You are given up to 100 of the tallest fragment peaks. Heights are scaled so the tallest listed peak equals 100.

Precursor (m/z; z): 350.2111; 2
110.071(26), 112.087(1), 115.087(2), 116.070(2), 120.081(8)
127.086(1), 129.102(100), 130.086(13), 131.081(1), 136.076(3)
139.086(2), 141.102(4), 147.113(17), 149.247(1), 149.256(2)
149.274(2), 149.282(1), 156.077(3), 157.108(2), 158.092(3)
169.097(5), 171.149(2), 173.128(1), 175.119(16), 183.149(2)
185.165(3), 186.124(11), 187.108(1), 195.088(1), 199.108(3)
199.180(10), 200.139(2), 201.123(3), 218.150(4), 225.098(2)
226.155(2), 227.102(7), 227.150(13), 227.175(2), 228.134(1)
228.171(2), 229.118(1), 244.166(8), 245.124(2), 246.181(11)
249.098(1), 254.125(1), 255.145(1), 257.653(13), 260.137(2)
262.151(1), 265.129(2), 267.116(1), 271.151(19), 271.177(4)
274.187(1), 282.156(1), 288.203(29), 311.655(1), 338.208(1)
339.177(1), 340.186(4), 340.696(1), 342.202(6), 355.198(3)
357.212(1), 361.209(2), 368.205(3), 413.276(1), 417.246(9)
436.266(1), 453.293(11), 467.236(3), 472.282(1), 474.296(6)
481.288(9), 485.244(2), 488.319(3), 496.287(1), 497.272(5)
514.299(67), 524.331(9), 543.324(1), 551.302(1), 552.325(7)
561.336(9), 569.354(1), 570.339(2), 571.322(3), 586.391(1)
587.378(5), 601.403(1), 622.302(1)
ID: KGAQAPK
Chance of being right: 75%
Also possible: anything else, 25%
Measured neutral mass: 698.408 Da
Peak assignments: 147.113 y1 +K, 244.166 y2 +P, 514.299 y5 +AQA, 257.653 y5(2+), 571.322 y6 +G, 186.124 b2 +KG, 129.102 y1-18, 130.086 y1-17, 226.155 y2-18, 497.272 y5-17, 169.097 b2-17

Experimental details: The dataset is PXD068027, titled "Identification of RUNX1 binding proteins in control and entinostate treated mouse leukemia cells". The sample comes from Mus musculus. Conditions of this sample: strain: CM+ leukemia cells (Cbfb+/56M, Mx1-Cre+), mixed C57BL/6;129S background; material: leukemia cells, nuclear lysate; health: acute myeloid leukemia; treatment: vehicle (DMSO); time: 24 h; extract: anti-RUNX1 immunoprecipitation. Digestion: trypsin. Note that the data were acquired on Orbitrap Fusion Lumos with HCD fragmentation.